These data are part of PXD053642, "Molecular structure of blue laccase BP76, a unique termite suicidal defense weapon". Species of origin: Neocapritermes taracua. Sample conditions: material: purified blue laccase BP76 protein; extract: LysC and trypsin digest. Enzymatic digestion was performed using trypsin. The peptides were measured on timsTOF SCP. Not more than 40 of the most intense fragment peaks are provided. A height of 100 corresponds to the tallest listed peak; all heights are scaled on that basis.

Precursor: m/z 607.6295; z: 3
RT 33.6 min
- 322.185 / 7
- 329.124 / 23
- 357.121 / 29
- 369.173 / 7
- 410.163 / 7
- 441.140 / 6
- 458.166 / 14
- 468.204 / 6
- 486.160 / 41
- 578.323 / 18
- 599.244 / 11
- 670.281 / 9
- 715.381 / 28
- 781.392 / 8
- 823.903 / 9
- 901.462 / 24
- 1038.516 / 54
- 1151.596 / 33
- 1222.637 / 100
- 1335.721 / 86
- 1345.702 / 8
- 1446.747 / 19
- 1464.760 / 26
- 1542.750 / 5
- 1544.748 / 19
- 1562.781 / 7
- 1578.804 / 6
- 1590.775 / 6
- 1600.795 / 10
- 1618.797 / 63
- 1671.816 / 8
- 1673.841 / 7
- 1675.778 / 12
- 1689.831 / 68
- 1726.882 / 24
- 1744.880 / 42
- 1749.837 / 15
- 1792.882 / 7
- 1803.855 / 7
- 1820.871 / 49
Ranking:
1) MAGN[-17.0265]ELAIHWHGVFQK, 0.75
2) anything else, 0.25
Neutral mass: 1819.867 Da
Fragment ions:
mz,ion
322.185,internal AIH
329.124,a4
357.121,b4
458.166,a5
486.160,b5
578.323,y5
599.244,b6
670.281,b7
715.381,y6
781.392,y13++
901.462,y7
1038.516,y8
1151.596,y9
1222.637,y10
1335.721,y11
1446.747,y12-H2O
1464.760,y12
1544.748,y13-NH3
1600.795,y14-H2O
1618.797,y14
1671.816,y15-H2O
1689.831,y15
1820.871,precursor